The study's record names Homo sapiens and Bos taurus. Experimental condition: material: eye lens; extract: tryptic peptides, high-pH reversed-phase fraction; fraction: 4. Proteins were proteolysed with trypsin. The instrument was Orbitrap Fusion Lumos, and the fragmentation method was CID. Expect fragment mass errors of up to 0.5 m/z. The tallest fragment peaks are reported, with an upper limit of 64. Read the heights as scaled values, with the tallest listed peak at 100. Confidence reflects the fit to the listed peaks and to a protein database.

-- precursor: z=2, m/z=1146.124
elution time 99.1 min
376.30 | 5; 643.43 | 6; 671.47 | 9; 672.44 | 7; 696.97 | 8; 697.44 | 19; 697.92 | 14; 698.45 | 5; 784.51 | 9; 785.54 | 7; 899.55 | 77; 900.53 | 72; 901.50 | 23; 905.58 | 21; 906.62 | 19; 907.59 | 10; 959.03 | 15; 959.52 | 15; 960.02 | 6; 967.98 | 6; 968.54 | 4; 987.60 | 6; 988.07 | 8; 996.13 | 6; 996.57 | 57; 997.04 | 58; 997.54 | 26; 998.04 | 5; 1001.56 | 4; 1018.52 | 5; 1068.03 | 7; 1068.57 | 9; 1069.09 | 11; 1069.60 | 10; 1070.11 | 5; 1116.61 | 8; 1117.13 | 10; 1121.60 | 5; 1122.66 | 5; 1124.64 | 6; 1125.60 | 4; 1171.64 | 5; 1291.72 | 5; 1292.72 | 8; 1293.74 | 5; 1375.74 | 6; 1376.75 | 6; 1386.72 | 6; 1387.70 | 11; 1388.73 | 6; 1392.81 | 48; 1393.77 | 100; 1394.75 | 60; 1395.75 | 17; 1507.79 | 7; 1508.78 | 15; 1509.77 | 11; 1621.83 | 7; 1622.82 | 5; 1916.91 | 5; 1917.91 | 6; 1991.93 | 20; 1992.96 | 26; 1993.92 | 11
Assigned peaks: [(376.30, "y_1 +K(+229.16)"), (905.58, "y_5"), (1121.60, "y_7 +SE"), (1291.72, "y_9 +GL"), (1392.81, "y_10 +T"), (696.97, "y_10++"), (1507.79, "y_11 +D"), (996.13, "y_15++"), (671.47, "b_4"), (784.51, "b_5 +I"), (899.55, "b_6 +D"), (1386.72, "b_11"), (1375.74, "y_10-NH3"), (643.43, "a_4"), (1376.75, "y_10-NH3 iso1")]
Sequence: (+229.16)-APSWIDTGLSEMRLEK(+229.16)
Chance of being right: 0.99
Other possibilities: none in contention
Formula: C96[13C]8H169N23[15N]2O30S; Calculated mass: 2290.2397 Da; Intensity explained: 22%; Bond coverage: 8 of 15; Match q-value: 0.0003